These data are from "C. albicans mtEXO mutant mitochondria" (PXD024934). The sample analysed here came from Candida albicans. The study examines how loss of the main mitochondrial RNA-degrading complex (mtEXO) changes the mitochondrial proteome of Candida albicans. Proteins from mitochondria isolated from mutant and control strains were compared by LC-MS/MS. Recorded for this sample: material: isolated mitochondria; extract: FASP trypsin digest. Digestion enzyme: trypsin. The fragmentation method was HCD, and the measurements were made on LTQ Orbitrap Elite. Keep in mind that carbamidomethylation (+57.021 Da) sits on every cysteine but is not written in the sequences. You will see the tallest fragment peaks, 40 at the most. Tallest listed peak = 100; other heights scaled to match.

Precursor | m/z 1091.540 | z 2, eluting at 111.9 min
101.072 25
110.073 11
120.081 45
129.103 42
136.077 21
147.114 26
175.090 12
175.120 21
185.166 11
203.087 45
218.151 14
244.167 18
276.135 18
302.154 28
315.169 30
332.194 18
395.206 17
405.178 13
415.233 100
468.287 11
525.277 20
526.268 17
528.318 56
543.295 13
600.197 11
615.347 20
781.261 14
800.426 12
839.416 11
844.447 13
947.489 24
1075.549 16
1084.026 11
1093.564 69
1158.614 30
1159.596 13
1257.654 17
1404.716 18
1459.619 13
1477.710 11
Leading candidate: MAVFQECLQQFNASPVNAK (fairly confident, 90%)
Explained intensity: 46% | Cleavages seen: 10 of 18 | Precursor neutral mass: 2181.065 Da | Order taken from the database: M1-A2, F4-Q9, N12-A13, P15-V16
Peak annotations: 528.318 y5; 120.081 Imm-F; 203.087 b2; 129.103 y1-H2O; 315.169 y3-NH3; 302.154 b3; 147.114 y1; 101.072 Imm-Q; 947.489 y9; 615.347 y6; 332.194 y3; 1075.549 y10; 218.151 y2; 405.178 int(FQE); 800.426 y8; 175.090 a2